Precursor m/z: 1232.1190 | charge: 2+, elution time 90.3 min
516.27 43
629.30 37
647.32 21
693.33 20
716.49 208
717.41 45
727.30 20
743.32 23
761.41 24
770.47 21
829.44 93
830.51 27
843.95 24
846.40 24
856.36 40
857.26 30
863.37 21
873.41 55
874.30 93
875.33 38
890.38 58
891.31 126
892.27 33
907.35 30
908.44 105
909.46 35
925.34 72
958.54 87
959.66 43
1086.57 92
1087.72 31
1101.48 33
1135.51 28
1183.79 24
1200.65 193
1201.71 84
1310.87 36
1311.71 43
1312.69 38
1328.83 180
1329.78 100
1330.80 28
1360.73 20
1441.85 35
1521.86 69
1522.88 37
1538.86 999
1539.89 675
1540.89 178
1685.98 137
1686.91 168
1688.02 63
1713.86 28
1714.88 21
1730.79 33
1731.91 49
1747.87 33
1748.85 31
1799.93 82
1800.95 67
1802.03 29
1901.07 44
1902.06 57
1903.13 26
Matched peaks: 1538.86 (y13) | 1539.89 (y13 isotope) | 716.49 (y6) | 1200.65 (y10) | 1328.83 (y11) | 1686.91 (y14 isotope) | 1685.98 (y14) | 908.44 (b8-NH3) | 1329.78 (y11 isotope) | 829.44 (y7) | 1086.57 (y9) | 958.54 (y8) | 1201.71 (y10 isotope) | 1799.93 (y15) | 925.34 (b8) | 1521.86 (y13-NH3) | 1800.95 (y15 isotope) | 1902.06 (y16 isotope) | 717.41 (y6 isotope) | 1901.07 (y16) | 1311.71 (y11-NH3) | 516.27 (y4) | 959.66 (y8 isotope) | 1312.69 (y11-NH3 isotope) | 629.30 (y5) | 1522.88 (y13-NH3 isotope) | 909.46 (b8-NH3 isotope) | 1441.85 (y12) | 1747.87 (b15) | 1730.79 (b15-NH3) | 1087.72 (y9 isotope) | 1748.85 (b15 isotope) | 907.35 (b8-H2O) | 1135.51 (b10) | 830.51 (y7 isotope) | 647.32 (b6-NH3) | 1360.73 (b12-NH3)
Matches:
1. GNNYNTNFPIQNQEISLEVLR	very high
Modified residues: none | Chemical formula: C107H167N31O36 | Theoretical neutral mass: 2462.2190 Da | Mass error: +1.8 ppm | Intensity explained: 78% | Bond coverage: 13 of 20 | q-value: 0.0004 | From protein: Asparagine--tRNA ligase (asnS, Q600N9) | Protein positions: 99-119 | Species: Mesomycoplasma hyopneumoniae | Order not fixed by the main ion series: G1-N5, E18-R21

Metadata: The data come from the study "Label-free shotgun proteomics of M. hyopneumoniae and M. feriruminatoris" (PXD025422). Species in the dataset: Mesomycoplasma hyopneumoniae 232 and Mycoplasma feriruminatoris. Sample details: strain: 232; material: cells; medium: Hayflick medium without glucose with 0.5% sodium pyruvate; time: 48 h growth. Digestion: trypsin. Note that the data were acquired on LTQ Orbitrap Velos with CID fragmentation. Fragments were measured at unit resolution, so match them within 0.5 m/z.